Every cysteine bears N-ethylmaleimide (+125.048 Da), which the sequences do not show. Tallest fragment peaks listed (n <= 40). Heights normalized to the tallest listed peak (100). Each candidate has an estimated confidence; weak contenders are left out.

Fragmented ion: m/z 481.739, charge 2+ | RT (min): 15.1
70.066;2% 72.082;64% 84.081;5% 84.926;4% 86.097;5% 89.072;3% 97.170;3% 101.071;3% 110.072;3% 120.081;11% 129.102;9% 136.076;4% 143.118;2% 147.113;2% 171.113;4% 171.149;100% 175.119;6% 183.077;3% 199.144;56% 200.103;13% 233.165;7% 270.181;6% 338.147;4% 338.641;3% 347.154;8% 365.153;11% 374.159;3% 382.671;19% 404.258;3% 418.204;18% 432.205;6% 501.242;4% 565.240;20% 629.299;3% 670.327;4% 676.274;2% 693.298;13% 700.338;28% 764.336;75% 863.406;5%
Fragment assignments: 175.119 y1 +R, 418.204 y4 +GGE, 565.240 y5 +M(ox), 693.298 y6 +Q, 347.154 y6^2+, 764.336 y7 +A, 382.671 y7^2+, 863.406 y8 +V, 432.205 y8^2+, 199.144 b2 +VV, 270.181 b3 +A, 501.242 y5-CH4SO, 629.299 y6-CH4SO, 676.274 y6-NH3, 338.147 y6-H2O^2+, 338.641 y6-NH3^2+, 700.338 y7-CH4SO, 374.159 y7-NH3^2+, 171.149 a2, 143.118 int. VA-CO, 171.113 int. VA, 200.103 int. AQ, 72.082 imm V, 101.071 imm Q
Shortlist:
1. VVAQM(ox)GGER: high, 99%
Calculated mass: 961.4651 Da; Intensity explained: 86%; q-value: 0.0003; Residues the ladder does not order: G6-E8

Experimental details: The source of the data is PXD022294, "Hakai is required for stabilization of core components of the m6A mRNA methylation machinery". Sample organism: Drosophila melanogaster. Sample details: strain: S2R+; material: cells; genotype: control knockdown (lacZ dsRNA). The digestion used trypsin. Setup: Q Exactive Plus, HCD.